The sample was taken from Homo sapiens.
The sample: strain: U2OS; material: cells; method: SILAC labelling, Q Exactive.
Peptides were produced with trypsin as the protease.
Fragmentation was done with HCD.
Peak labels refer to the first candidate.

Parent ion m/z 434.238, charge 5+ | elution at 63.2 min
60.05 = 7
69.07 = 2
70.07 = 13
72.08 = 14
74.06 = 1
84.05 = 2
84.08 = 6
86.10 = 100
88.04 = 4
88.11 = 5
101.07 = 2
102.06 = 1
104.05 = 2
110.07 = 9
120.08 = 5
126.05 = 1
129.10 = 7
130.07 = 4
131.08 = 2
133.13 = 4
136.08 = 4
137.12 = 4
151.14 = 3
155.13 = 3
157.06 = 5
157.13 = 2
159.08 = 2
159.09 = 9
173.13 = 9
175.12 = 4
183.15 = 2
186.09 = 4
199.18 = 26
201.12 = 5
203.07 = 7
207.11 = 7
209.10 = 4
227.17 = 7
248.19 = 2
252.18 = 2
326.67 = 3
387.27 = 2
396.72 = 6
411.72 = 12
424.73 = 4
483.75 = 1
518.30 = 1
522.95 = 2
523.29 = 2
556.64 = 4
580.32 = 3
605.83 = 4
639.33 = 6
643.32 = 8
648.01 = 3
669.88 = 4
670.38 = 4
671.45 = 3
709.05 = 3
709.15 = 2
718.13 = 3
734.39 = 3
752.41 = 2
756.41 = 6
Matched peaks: [(60.05, "imm. S"), (72.08, "imm. V"), (74.06, "imm. T"), (84.05, "imm. E-H2O"), (84.08, "imm. K-NH3"), (86.10, "imm. L/I"), (88.04, "imm. D"), (102.06, "imm. E"), (110.07, "imm. H"), (173.13, "int(LS-CO)"), (175.12, "y1"), (199.18, "a2"), (201.12, "int(LS)"), (203.07, "int(SD)"), (209.10, "int(HA)"), (227.17, "b2"), (387.27, "y3"), (522.95, "y14^3"), (556.64, "y15^3"), (580.32, "y16^3"), (605.83, "y11^2"), (669.88, "y12^2"), (670.38, "y12^2 iso1"), (671.45, "y6"), (734.39, "y13^2")]
Suggested sequence: LLSDATVEKDESHAGKVVLR
Probability correct: 0.99
Other possibilities: none in contention
Formula: C93H159N27O32
Calculated mass: 2166.1644 Da
Share of listed intensity explained: 60%
Bond coverage: 10 of 19
Organism: Homo sapiens
Order taken from the database: S3-D4, D10-A14, G15-V17, V18-L19